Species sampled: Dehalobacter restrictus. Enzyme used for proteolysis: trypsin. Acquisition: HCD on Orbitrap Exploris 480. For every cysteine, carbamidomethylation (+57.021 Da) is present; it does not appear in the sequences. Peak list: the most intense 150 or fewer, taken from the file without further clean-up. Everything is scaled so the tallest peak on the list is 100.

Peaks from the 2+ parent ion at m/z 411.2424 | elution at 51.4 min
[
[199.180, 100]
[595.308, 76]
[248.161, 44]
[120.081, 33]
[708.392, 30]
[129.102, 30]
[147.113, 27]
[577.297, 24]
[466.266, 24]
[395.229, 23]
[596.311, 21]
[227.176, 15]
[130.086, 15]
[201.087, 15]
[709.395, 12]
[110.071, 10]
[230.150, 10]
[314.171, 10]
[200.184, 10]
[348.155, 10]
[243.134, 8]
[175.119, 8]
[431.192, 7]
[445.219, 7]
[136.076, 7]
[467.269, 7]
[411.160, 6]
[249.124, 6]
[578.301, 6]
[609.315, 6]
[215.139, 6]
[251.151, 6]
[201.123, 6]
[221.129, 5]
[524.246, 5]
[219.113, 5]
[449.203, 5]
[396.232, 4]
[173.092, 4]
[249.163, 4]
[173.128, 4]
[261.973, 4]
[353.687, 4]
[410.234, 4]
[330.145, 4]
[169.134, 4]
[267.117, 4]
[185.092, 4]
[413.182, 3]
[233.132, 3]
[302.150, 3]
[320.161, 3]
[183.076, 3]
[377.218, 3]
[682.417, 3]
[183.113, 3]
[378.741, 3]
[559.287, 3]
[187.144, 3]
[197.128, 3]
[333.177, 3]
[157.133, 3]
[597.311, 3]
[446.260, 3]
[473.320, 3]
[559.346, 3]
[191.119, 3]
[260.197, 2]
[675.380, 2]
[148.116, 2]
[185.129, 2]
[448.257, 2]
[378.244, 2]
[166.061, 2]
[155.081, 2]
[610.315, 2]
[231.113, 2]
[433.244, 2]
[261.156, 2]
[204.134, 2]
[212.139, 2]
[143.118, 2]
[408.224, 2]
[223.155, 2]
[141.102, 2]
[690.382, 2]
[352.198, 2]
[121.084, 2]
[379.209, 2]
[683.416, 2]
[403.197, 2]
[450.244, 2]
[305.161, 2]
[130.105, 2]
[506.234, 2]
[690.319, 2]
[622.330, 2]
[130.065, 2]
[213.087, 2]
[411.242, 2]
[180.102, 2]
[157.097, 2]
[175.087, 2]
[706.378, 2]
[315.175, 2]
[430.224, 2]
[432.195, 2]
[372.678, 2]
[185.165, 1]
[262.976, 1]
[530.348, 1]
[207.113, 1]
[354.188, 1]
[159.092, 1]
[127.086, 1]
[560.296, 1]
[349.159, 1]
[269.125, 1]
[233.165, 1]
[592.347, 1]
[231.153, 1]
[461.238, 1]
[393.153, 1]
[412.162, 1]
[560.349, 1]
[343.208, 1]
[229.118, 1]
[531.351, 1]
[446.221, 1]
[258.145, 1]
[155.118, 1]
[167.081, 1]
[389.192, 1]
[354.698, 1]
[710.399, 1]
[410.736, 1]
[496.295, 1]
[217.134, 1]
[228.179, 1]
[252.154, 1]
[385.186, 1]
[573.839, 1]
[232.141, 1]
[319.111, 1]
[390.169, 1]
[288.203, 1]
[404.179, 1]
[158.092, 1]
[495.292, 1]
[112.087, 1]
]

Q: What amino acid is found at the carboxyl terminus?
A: Lysine, symbol K.

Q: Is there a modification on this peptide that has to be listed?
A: Modifications to report: none.

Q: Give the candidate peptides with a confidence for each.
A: LIEAFTK 99%

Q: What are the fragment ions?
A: 147.11 is y1+ +K; 248.16 is y2+ +T; 395.23 is y3+ +F; 466.27 is y4+ +A; 595.31 is y5+ +E; 708.39 is y6+ +I; 354.70 is y6++; 227.18 is b2+ +LI; 129.10 is y1-H2O+; 130.09 is y1-NH3+; 230.15 is y2-H2O+; 377.22 is y3-H2O+; 448.26 is y4-H2O+; 577.30 is y5-H2O+; 690.38 is y6-H2O+; 199.18 is a2+; 411.24 is precursor++; 173.09 is internal EA-CO; 183.08 is internal EA-H2O; 191.12 is internal AF-CO; 201.09 is internal EA; 215.14 is internal IE-CO; 219.11 is internal AF; 221.13 is internal FT-CO; 231.11 is internal FT-H2O; 243.13 is internal IE; 249.12 is internal FT; 302.15 is internal AFT-H2O; 314.17 is internal IEA; 320.16 is internal AFT; 330.15 is internal EAF-H2O; 348.16 is internal EAF; 449.20 is internal EAFT; 461.24 is internal IEAF; 120.08 is immonium F; 121.08 is immonium F iso1; 130.11 is y1-H2O+ iso1; 148.12 is y1+ iso1; 200.18 is a2+ iso1; 228.18 is b2+ iso1; 231.15 is y2-H2O+ iso1; 249.16 is y2+ iso1; 315.18 is internal IEA iso1; 349.16 is internal EAF iso1; 396.23 is y3+ iso1; 467.27 is y4+ iso1; 578.30 is y5-H2O+ iso1; 596.31 is y5+ iso1; 597.31 is y5+ iso2; 709.40 is y6+ iso1; 710.40 is y6+ iso2

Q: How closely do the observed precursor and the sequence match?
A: The m/z calculates to 411.2420, so the error is +1.0 ppm.

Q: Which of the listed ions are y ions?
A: y1, y2, y3, y4, y5 and y6.